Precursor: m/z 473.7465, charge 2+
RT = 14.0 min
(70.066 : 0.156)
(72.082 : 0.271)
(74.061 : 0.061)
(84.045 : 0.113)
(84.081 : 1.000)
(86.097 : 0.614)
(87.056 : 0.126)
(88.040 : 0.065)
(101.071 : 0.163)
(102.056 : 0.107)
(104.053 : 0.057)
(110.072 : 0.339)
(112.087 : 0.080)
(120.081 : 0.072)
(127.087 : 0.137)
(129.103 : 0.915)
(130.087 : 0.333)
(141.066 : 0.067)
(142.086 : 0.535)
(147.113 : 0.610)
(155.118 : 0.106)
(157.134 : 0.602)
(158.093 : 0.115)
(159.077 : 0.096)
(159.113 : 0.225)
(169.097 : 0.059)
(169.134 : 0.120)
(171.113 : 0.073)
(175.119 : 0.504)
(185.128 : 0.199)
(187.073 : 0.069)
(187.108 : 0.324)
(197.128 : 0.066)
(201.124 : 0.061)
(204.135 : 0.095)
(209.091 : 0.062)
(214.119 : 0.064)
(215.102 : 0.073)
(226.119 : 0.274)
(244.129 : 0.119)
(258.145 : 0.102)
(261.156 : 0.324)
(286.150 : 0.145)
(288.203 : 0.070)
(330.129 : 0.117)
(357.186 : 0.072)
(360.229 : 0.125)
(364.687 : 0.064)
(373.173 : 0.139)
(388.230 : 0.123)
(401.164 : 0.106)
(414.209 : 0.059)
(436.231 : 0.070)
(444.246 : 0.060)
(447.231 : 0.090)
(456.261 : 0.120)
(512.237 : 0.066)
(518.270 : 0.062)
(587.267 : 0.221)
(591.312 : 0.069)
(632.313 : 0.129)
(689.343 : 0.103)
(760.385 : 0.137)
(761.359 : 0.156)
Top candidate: K[+58.0055]ADVDVNK (prob. 75%)
Neutral mass: 945.478 Da
Fragment matches: immonium V = 72.08, immonium K-NH3 = 84.08, immonium N = 87.06, immonium D = 88.04, y1-H2O = 129.10, y1-NH3 = 130.09, y1 = 147.11, a1 = 159.11, y2-NH3 = 244.13, b2 = 258.15, y2 = 261.16, internal-DVD = 330.13, b3 = 373.17, internal-ADVD = 401.16, b5 = 587.27, y6 = 689.34, y7 = 760.39

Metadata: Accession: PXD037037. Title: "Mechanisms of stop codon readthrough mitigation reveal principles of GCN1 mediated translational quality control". The study's record names Caenorhabditis elegans and Homo sapiens. Cleaved with trypsin. Peptides were fragmented with HCD and the spectra were recorded on Q Exactive HF.